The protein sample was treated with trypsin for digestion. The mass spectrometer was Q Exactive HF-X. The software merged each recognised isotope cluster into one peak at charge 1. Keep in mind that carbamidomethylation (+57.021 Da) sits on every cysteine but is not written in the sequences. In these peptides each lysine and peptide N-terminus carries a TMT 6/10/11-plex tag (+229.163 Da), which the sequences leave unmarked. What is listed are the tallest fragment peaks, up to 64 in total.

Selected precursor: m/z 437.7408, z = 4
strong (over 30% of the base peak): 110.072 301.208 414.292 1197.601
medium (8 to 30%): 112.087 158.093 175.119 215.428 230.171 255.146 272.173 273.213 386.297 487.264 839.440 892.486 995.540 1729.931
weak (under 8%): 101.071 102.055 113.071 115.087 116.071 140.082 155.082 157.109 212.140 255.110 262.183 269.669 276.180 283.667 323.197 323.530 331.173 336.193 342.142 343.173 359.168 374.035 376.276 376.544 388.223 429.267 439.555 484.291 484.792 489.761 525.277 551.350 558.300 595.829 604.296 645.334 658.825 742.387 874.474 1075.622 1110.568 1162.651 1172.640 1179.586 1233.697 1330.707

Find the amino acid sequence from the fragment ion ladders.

Precursor m/z 437.7408 at 4+ works out to 1746.934 Da neutral mass.

y series, read from the C-terminus, beginning at water plus a proton (19.018):
y1 175.119: +156.101 = R
y2 272.173: +97.054 = P
y4 487.264: +215.091 = a gap that could be N + T, or Q + S
y5 558.300: +71.036 = A
y6 645.334: +87.034 = S
y7 742.387: +97.053 = P
y8 839.440: +97.053 = P
y9 995.540: +156.100 = R
y10 1110.568: +115.028 = D
y11 1197.601: +87.033 = S
What is left from the last y ion to MH+: 550.34 = a gap (residues unknown)

b ladder as read from the N-terminus, with a proton (1.007) as the base:
b1 301.208: +300.201 = A with the terminal +229.16
b2 414.292: +113.084 = L/I
b3 551.350: +137.058 = H

Putting the steps together: ALHSDRPPSA{215.091}PR. This is not a full sequence. Leu and Ile weigh the same, so both are written L.

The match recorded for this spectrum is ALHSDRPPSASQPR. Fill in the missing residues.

215.091 = SQ (calculated 215.091)
Total: 1746.933 Da calculated, 1746.934 Da from the precursor.

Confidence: 99%
Ion assignments: 175.119: y1, 272.173: y2, 487.264: y4, 558.300: y5, 645.334: y6, 742.387: y7, 839.440: y8, 995.540: y9, 1110.568: y10, 1197.601: y11, 301.208: b1, 414.292: b2, 551.350: b3, 276.180: b3 2+, 336.193: b7 3+, 595.829: b9 2+, 525.277: b13 3+, 157.109: y1-H2O, 158.093: y1-NH3, 255.146: y2-NH3, 489.761: y9-NH3 2+, 1179.586: y11-H2O, 658.825: y12-H2O 2+, 892.486: b6-NH3, 1172.640: b9-H2O, 1330.707: b11-H2O, 273.213: a1, 386.297: a2, 874.474: parent 2+, 359.168: int. SDR, 101.071: imm. Q, 110.072: imm. H, 112.087: imm. R-NH3, 230.171: whole tag